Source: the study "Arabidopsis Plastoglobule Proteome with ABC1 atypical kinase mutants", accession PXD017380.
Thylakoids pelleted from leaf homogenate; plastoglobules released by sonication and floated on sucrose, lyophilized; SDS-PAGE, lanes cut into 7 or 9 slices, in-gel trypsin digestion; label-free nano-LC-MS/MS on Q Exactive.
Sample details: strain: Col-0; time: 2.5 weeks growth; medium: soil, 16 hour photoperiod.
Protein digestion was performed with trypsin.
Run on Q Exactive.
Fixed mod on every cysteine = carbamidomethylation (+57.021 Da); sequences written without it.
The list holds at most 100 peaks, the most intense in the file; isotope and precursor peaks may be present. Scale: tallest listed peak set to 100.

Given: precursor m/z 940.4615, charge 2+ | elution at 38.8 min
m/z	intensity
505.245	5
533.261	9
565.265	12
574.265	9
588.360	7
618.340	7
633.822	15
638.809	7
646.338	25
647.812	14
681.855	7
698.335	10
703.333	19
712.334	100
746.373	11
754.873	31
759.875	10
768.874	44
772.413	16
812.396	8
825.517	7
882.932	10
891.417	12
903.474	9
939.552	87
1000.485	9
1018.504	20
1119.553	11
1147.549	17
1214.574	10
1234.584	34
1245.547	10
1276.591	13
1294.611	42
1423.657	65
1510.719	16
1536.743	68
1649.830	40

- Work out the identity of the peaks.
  {"1234.584": "y10", "646.338": "b5", "903.474": "b7", "1018.504": "b8", "1147.549": "b9", "1294.611": "b10", "647.812": "b10^2", "1423.657": "b11", "712.334": "b11^2", "1536.743": "b12", "768.874": "b12^2", "1649.830": "b13", "882.932": "b14^2", "1000.485": "b8-H2O", "638.809": "b10-H2O^2", "703.333": "b11-H2O^2", "759.875": "b12-H2O^2", "618.340": "a5", "1119.553": "a9"}

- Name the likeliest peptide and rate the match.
    FFTHLKEDEFELIDP [99%]

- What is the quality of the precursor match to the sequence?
  The computed m/z is 940.4593; the error is therefore +2.4 ppm.

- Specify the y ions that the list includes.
  y10.